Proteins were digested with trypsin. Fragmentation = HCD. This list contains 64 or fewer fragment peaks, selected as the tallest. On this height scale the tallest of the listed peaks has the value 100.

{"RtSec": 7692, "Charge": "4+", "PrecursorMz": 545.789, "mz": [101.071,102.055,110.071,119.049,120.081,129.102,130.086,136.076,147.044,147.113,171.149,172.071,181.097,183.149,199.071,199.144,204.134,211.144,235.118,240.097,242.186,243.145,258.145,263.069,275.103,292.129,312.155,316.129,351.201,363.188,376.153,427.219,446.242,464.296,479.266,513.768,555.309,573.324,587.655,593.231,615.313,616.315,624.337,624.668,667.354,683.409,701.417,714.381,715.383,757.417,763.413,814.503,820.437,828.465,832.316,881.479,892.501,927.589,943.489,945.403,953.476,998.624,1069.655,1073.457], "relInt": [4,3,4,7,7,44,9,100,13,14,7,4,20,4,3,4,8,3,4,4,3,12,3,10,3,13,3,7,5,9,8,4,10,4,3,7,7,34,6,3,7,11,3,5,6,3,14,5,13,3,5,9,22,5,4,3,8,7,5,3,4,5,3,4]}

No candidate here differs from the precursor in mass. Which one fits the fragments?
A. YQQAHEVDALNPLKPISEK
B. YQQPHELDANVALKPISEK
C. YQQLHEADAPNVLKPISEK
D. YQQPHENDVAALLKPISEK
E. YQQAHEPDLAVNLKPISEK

Candidate D: YQQPHENDVAALLKPISEK.

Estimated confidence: 0.99
Labelled peaks:
101.07  imm Q
102.06  imm E
110.07  imm H
129.10  y1-H2O
130.09  y1-NH3
136.08  imm Y
147.11  y1
183.15  int(PI-CO)
211.14  int(PI)
235.12  int(PH)
242.19  int(LK)
258.15  y2-H2O
275.10  b2-NH3
292.13  b2
363.19  y3
427.22  int(PISE)
464.30  y8(2+)
555.31  y15(3+)
573.32  y5
587.66  y16(3+)
593.23  int(PHEND)
683.41  y6-H2O
701.42  y6
814.50  y7
927.59  y8
998.62  y9
1069.66  y10